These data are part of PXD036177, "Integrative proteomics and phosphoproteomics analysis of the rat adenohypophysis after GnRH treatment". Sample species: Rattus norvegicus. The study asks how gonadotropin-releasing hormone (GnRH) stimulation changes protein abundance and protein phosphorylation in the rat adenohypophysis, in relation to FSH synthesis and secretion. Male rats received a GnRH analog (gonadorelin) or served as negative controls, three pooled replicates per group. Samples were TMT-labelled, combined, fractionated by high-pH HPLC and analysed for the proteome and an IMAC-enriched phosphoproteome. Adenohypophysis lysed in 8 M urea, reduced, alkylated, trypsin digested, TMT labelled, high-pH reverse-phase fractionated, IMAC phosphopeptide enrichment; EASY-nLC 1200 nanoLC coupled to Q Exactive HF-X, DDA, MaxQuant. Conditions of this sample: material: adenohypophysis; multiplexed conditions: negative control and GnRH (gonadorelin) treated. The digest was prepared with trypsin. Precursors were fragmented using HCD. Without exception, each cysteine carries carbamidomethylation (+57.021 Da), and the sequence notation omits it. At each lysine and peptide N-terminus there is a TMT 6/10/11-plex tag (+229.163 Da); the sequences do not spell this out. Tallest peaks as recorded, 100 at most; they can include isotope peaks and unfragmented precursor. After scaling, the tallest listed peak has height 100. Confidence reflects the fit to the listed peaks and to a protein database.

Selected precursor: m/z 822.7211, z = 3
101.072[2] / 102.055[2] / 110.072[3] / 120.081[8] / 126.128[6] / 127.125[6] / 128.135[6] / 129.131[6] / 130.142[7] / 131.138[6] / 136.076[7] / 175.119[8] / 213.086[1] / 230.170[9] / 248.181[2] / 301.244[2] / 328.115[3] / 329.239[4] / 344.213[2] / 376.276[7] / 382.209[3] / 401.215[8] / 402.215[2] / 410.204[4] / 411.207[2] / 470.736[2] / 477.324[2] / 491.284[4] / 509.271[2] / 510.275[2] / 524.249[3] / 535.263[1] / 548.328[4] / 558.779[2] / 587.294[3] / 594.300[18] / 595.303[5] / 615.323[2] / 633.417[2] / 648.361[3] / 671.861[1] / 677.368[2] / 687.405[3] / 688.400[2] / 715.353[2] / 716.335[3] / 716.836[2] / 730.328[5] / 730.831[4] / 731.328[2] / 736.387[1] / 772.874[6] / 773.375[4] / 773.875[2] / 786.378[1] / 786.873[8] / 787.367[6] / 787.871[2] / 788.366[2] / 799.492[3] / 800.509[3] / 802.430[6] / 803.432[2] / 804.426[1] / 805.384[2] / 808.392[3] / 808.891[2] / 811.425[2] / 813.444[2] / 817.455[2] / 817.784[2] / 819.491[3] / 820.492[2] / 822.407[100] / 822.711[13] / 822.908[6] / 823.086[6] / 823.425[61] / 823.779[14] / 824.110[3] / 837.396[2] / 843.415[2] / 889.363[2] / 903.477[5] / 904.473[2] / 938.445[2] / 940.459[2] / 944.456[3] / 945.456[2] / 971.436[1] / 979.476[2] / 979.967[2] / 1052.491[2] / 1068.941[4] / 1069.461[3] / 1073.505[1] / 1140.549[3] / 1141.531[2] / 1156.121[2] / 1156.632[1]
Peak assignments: [(175.119, "y1"), (401.215, "y3"), (587.294, "y4"), (715.353, "y5"), (843.415, "y6"), (944.456, "y7"), (1073.505, "y8"), (344.213, "b1"), (491.284, "b2"), (687.405, "b4"), (802.430, "b5"), (903.477, "b6"), (328.115, "PDD internal"), (101.072, "imm(Q)"), (102.055, "imm(E)"), (120.081, "imm(F)"), (136.076, "imm(Y)"), (230.170, "cleaved tag"), (126.128, "reporter ion"), (127.125, "reporter ion"), (128.135, "reporter ion"), (129.131, "reporter ion"), (130.142, "reporter ion"), (131.138, "reporter ion"), (402.215, "y3 isotope"), (803.432, "b5 isotope"), (904.473, "b6 isotope"), (945.456, "y7 isotope")]
Proposed sequence: NFPVDTPDDYETQQWPER - almost certain, 99%
Theoretical neutral mass: 2465.1338 Da
Bond coverage: 12 of 17
From protein: Secretogranin-2 (Scg2, P10362)
Position in protein: 144-161
Taxon: Rattus norvegicus
Precursor neutral mass: 2465.141 Da
Order taken from the database: P3-V4, P7-Y10, P16-E17